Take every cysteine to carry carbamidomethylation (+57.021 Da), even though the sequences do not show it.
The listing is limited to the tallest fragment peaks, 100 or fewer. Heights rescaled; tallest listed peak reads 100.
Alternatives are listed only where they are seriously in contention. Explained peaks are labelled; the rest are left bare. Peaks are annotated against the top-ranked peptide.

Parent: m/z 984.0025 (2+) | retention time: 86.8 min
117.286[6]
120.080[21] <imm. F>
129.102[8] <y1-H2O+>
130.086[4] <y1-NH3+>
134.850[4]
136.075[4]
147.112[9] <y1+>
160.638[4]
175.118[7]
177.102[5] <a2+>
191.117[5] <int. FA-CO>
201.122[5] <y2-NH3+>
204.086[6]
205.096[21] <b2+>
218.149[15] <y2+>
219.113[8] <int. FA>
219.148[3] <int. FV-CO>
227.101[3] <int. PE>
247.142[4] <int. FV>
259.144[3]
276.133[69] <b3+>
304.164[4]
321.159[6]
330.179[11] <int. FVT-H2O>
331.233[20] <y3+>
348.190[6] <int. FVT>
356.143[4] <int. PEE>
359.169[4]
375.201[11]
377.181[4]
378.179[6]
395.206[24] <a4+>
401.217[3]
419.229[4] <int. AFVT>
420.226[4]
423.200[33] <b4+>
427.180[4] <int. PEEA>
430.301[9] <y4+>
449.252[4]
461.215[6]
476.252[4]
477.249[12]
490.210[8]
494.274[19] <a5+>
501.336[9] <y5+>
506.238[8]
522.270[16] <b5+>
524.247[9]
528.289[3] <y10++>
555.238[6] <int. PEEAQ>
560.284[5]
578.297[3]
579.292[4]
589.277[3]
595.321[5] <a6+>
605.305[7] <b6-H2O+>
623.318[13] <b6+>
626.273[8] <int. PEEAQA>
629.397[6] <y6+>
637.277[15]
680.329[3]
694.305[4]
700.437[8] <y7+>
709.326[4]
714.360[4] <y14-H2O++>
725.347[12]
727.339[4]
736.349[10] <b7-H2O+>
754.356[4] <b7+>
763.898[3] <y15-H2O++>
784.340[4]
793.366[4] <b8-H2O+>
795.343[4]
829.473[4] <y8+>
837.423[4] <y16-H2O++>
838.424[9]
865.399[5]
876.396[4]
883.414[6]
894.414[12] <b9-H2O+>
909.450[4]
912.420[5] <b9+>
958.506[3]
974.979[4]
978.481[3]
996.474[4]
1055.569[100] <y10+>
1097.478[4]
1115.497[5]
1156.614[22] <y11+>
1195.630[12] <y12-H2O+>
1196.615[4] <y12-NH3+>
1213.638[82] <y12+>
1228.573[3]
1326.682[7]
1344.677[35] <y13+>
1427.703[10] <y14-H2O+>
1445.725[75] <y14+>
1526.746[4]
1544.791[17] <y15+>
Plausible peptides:
* GFAFVTMGTPEEAQAVIAK [99%]
Elemental formula: C89H139N21O27S; Precursor error: +1.8 ppm; Explained intensity: 76%; Precursor neutral mass: 1965.990 Da

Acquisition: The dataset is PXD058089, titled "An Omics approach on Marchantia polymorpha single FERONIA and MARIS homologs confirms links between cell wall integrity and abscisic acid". Biological source: Marchantia polymorpha. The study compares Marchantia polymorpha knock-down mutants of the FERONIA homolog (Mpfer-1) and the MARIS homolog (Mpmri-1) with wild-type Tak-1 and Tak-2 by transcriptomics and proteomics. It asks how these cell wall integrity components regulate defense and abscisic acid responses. Experimental condition: run type: fraction series; material: thallus with rhizoids; pooled conditions: Tak-1, Tak-2, Mpfer-1, Mpmri-1; extract: strong cation exchange fractionation; fraction: SCX fraction 7. The digesting enzyme was trypsin. The peptide ions were fragmented by HCD; the mass spectrometer was Q Exactive Plus.